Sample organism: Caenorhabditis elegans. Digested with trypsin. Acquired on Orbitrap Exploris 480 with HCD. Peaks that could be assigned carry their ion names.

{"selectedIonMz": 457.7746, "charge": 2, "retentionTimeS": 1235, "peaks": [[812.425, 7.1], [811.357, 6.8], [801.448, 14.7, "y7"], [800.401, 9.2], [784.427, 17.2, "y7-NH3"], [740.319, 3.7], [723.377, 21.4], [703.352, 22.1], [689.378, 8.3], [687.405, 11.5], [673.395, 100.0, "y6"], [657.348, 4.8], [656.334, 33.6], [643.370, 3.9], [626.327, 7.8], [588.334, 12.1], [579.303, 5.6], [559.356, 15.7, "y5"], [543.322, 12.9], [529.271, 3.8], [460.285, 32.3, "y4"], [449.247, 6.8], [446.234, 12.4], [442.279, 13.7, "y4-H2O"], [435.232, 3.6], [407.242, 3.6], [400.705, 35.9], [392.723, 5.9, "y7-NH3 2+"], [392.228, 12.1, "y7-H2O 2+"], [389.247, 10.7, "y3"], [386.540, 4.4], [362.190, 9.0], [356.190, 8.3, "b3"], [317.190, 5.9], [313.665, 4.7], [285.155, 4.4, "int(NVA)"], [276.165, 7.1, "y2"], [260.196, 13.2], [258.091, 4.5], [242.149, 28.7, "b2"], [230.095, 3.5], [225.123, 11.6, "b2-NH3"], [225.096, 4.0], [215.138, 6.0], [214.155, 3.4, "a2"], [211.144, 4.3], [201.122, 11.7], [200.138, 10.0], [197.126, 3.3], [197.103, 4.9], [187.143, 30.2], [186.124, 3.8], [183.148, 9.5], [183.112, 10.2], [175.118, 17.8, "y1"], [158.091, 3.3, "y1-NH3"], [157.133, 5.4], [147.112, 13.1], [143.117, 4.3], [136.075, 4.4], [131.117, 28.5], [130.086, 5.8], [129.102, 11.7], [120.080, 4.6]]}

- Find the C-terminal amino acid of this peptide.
  R (arginine).

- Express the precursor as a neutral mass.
  With 1.00728 as the proton mass, (m/z − 1.00728) × 2 = 913.535 Da.

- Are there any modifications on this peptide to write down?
  No, there is none to report.

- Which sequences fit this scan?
  LQNVAITR
Reliability: 99%

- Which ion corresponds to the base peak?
  m/z 673.395 is due to y6, that is, the last 6 residues (NVAITR), charge 1+.

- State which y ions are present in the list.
  y1, y2, y3, y4, y5, y6 and y7.

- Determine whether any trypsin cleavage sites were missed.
  None.